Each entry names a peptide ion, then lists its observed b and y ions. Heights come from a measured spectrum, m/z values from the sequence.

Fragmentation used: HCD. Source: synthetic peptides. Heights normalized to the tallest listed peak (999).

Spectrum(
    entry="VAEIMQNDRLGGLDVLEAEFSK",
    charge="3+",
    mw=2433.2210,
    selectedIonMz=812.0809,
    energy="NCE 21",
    moz=[171.113, 234.145, 300.155, 381.213, 413.239, 510.256, 529.258, 544.280, 581.293, 585.800, 614.311, 642.822, 672.339, 699.364, 710.336, 756.877, 767.417, 806.412, 823.420, 824.931, 862.954, 881.952, 922.488, 927.475, 945.981, 962.993, 1011.502, 1027.515, 1037.515, 1068.044, 1132.565, 1168.083, 1264.642],
    rel=[333, 48, 476, 48, 285, 95, 95, 143, 95, 95, 190, 143, 95, 190, 285, 333, 48, 761, 428, 95, 143, 285, 143, 95, 476, 48, 999, 48, 285, 428, 380, 143, 48],
    ion=["b2", "y2", "b3", "y3", "b4", "y4", "b9++", "b5", "y5", "b10++", "b11++", "b12++", "b6", "b13++", "y6", "b14++", "y14++", "b15++", "y7", "y15++", "b16++", "y16++", "y8", "b17++", "y17++", "b18++", "y18++", "b19++", "y9", "y19++", "y20++", "y21++", "y12"]
)

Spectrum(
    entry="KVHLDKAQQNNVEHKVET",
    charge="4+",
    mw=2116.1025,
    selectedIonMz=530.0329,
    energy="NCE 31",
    moz=[120.066, 228.171, 307.169, 365.230, 371.690, 388.216, 396.740, 421.224, 426.230, 459.253, 476.271, 508.930, 535.267, 547.273, 547.953, 581.820, 584.967, 590.652, 593.341, 599.297, 613.330, 623.674, 630.654, 638.841, 663.326, 663.676, 666.689, 688.376, 698.844, 721.436, 742.373, 752.897, 821.426, 876.947],
    rel=[683, 158, 210, 210, 53, 53, 105, 105, 315, 53, 263, 105, 53, 105, 263, 210, 368, 210, 158, 53, 579, 210, 999, 894, 53, 315, 421, 210, 105, 53, 421, 105, 158, 53],
    ion=["y1", "b2", "y5++", "b3", "y6++", "b10+++", "b7++", "y7++", "b11+++", "b12+++", "y4", "y13+++", "y9++", "y14+++", "b14+++", "b10++", "y15+++", "b15+++", "b5", "y10++", "y5", "b16+++", "y16+++", "b11++", "y11++", "y17+++", "b17+++", "b12++", "y12++", "b6", "y6", "b13++", "b14++", "y15++"]
)

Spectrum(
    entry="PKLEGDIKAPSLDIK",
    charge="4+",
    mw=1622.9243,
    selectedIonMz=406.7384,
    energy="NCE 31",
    moz=[147.113, 226.155, 244.658, 260.197, 318.187, 320.669, 336.700, 339.239, 350.538, 375.224, 379.549, 436.266, 441.258, 468.282, 476.777, 488.308, 525.303, 568.819, 575.340, 578.832, 625.361, 640.330, 643.354, 672.393, 682.875, 743.430, 753.414],
    rel=[999, 280, 50, 929, 150, 140, 220, 130, 60, 380, 30, 70, 60, 140, 190, 210, 110, 330, 280, 30, 50, 260, 30, 300, 80, 110, 210],
    ion=["y1", "b2", "y4++", "y2", "b9+++", "b6++", "y6++", "b3", "b10+++", "y3", "b11+++", "y8++", "b8++", "b4", "b9++", "y4", "b5", "b11++", "y5", "y11++", "b12++", "b6", "y12++", "y6", "b13++", "y7", "b7"]
)